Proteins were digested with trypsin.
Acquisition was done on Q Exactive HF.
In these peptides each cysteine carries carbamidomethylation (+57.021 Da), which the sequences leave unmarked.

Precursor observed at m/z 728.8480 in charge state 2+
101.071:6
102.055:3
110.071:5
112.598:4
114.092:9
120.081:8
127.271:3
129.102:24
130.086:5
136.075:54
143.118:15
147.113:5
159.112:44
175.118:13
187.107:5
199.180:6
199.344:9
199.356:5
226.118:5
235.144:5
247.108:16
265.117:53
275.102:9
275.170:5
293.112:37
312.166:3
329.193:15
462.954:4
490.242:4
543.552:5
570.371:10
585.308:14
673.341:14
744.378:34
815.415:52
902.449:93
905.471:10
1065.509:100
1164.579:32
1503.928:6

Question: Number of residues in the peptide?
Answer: 13 residues in total.

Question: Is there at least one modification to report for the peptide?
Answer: No, nothing to report.

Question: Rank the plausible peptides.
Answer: EYVYSAACAIGPR
P(correct): 0.99

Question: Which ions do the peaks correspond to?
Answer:
- a1+, 102.055
- imm. Y, 136.075
- y1+, 175.118
- a2+, 265.117
- b2-H2O+, 275.102
- b2+, 293.112
- y3-NH3+, 312.166
- y3+, 329.193
- y6+, 673.341
- y7+, 744.378
- y8+, 815.415
- y9+, 902.449
- y10+, 1065.509
- y11+, 1164.579

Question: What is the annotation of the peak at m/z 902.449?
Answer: The peak at m/z 902.449 is assigned to y9+, which represents the last 9 residues (SAACAIGPR), charge 1+.

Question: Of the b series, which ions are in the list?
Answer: b2.

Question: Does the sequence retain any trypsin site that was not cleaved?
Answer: No, none.